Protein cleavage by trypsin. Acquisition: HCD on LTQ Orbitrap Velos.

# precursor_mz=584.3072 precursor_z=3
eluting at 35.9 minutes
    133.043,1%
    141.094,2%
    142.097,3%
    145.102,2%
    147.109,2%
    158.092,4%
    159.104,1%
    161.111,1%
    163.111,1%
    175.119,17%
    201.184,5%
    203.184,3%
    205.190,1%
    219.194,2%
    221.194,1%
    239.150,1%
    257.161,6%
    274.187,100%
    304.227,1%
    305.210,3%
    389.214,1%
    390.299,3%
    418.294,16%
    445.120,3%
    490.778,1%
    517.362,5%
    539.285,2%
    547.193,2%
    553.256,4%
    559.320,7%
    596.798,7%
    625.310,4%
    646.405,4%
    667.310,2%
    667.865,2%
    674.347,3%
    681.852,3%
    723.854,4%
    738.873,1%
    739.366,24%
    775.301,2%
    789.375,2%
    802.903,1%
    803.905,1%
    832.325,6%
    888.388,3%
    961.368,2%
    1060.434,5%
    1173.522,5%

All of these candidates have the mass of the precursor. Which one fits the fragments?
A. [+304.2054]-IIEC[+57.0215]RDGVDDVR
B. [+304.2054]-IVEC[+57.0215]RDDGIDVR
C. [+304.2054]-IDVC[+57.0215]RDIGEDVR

B, sequence [+304.2054]-IVEC[+57.0215]RDDGIDVR. b and y ions matched to peaks: 7 for A, 16 for B and 7 for C.

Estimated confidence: confident
Fragment annotation:
175.119	y1
274.187	y2
389.214	y3
559.320	y5
674.347	y6
789.375	y7
553.256	y9++
667.310	y11++
418.294	b1
517.362	b2
646.405	b3
539.285	b6++
596.798	b7++
625.310	b8++
681.852	b9++
739.366	b10++
158.092	y1-NH3
257.161	y2-NH3
390.299	a1
547.193	int C[+57.0215]RDD
133.043	imm C(cam)
305.210	cleaved tag